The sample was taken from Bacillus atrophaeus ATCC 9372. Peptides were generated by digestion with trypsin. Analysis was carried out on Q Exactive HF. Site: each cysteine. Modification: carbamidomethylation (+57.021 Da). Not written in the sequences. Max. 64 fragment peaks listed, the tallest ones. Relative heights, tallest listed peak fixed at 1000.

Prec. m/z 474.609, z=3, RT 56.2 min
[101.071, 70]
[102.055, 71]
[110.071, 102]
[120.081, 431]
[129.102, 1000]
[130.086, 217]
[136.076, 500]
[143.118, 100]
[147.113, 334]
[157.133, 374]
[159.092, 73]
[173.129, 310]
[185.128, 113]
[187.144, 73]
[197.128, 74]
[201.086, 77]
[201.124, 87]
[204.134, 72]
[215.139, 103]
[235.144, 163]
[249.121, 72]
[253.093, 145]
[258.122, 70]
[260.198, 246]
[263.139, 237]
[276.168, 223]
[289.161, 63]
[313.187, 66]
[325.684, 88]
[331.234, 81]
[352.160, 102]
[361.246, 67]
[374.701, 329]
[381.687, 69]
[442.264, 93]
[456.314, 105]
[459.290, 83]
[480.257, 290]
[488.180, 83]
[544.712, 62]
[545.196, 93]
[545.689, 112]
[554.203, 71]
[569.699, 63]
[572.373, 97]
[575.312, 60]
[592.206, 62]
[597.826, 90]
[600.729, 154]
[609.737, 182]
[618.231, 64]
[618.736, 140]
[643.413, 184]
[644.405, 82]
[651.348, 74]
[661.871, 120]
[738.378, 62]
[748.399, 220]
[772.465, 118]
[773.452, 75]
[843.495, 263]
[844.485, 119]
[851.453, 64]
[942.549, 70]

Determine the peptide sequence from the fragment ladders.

Neutral precursor mass: 1420.805 Da, from m/z 474.609 at charge 3+.

y series (read from the C-terminus; start 19.018, water plus a proton):
y1 147.113: +128.095 = K
y2 260.198: +113.085 = L/I
y3 331.234: +71.036 = A
y4 459.290: +128.056 = Q
y5 572.373: +113.083 = L/I
y6 643.413: +71.040 = A
y7 772.465: +129.052 = E
y8 843.495: +71.030 = A
y9 942.549: +99.054 = V
The whole peptide (MH+) lies 479.26 above the last y ion, matching an unread stretch

From these steps alone: <479.26>VAEALQALK. Each L may be isoleucine.

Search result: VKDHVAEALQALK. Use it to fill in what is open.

479.26: VKDH, 479.249 by calculation
Peptide mass: 1420.804 Da (calculated).

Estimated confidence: 99%
Ions assigned:
129.102  y1-H2O
147.113  y1
480.257  b4
843.495  y8
260.198  y2
130.086  y1-NH3
643.413  y6
661.871  y12^2
772.465  y7
110.071  immonium H
352.160  DHV internal
572.373  y5
442.264  y4-NH3
597.826  y11^2
325.684  b6^2
459.290  y4
331.234  y3
102.055  immonium E
942.549  y9
101.071  immonium Q
381.687  b7-NH3^2
313.187  ALQ internal